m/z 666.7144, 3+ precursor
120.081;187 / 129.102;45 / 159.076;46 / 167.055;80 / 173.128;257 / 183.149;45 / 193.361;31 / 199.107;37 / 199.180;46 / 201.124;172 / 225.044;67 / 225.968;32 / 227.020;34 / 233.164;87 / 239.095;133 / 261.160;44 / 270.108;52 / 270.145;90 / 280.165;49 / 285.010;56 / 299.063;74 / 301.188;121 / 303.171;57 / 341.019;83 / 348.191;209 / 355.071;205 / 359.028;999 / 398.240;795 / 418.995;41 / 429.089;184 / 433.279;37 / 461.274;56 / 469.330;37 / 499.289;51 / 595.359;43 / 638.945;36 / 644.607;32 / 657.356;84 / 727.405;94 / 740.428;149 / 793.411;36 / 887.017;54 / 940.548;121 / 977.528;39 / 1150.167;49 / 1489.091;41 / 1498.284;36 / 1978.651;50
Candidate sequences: {"SLFIVSSNPLSLGALTPPGK": "fairly confident"}
PTMs: none
Elemental formula: C92H152N22O27
Theoretical neutral mass: 1997.1197 Da
Precursor mass error: +0.8 ppm
Cleavages seen: 8 of 19
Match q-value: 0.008
Fragment matches:
  301.19 y(3) +PGK
  398.24 y(4) +P
  499.29 y(5) +T
  740.43 y(8) +GAL
  940.55 y(10) +SL
  201.12 b(2) +SL
  348.19 b(3) +F
  461.27 b(4) +I
  129.10 y(1)-H2O
  173.13 a(2)
  433.28 a(4)
  120.08 Imm-F

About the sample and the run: The digestion used trypsin. Spectra were acquired by HCD fragmentation; the instrument was Q Exactive HF.